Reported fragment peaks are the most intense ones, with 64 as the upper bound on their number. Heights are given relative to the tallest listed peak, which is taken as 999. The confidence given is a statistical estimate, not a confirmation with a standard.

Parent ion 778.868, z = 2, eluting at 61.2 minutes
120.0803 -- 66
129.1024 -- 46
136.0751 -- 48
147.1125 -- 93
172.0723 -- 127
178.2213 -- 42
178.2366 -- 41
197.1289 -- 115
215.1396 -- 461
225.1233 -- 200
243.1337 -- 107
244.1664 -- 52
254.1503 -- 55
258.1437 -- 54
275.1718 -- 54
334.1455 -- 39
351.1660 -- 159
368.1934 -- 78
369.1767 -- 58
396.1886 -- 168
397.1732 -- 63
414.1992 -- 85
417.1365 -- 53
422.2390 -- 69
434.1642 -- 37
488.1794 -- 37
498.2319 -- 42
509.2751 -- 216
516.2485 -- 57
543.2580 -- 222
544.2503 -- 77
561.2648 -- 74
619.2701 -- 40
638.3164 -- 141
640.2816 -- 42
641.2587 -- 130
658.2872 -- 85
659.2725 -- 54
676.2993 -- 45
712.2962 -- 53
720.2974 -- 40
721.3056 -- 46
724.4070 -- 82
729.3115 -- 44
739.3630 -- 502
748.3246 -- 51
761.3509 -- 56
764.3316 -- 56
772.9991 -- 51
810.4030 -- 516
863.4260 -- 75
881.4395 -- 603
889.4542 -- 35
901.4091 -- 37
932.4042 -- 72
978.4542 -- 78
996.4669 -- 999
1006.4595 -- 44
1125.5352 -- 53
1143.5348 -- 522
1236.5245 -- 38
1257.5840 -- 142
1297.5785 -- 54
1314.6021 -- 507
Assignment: ELGNFDAATESFQK
Probability: 99%
Lower-ranked matches: none found
Matched intensity: 78%
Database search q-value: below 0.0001
Neutral mass: 1555.721 Da
Residues the ladder does not order: E1-L2
Labelled peaks:
| m/z | ion |
|---|---|
| 147.11 | y1 |
| 275.17 | y2 |
| 422.24 | y3 |
| 509.28 | y4 |
| 638.32 | y5 |
| 739.36 | y6 |
| 810.40 | y7 |
| 881.44 | y8 |
| 996.47 | y9 |
| 1143.53 | y10 |
| 1257.58 | y11 |
| 1314.60 | y12 |
| 243.13 | b2 |
| 414.20 | b4 |
| 561.26 | b5 |
| 676.30 | b6 |
| 129.10 | y1-H2O |
| 258.14 | y2-NH3 |
| 863.43 | y8-H2O |
| 978.45 | y9-H2O |
| 1125.54 | y10-H2O |
| 1297.58 | y12-NH3 |
| 225.12 | b2-H2O |
| 396.19 | b4-H2O |
| 397.17 | b4-NH3 |
| 543.26 | b5-H2O |
| 658.29 | b6-H2O |
| 659.27 | b6-NH3 |
| 901.41 | b9-H2O |
| 215.14 | a2 |
| 172.07 | internal-GN |
| 120.08 | Imm-F |

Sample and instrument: The biological material was derived from Mus musculus. Experimental condition: strain: MIN6; material: small extracellular vesicles from beta cells. Cleaved with trypsin. Which instrument and fragmentation? Orbitrap Fusion Lumos and HCD.